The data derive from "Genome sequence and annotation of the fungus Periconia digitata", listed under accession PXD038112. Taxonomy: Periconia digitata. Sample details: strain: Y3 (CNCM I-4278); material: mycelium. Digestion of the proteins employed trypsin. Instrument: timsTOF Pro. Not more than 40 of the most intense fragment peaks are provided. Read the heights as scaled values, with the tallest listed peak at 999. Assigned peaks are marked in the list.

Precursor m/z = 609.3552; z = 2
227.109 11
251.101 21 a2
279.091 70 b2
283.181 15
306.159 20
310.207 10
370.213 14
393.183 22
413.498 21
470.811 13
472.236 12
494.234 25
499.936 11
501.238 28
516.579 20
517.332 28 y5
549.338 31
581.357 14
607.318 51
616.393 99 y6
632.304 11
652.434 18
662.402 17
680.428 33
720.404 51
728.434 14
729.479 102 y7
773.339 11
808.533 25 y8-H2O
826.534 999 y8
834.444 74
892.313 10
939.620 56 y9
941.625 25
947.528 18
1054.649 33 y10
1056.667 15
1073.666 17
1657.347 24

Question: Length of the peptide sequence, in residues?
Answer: 11 amino acid residues.

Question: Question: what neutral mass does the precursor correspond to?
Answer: 1216.696 Da, calculated as (m/z − 1.00728) × 2.

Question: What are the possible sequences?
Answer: YDIPIVASVLK - 99%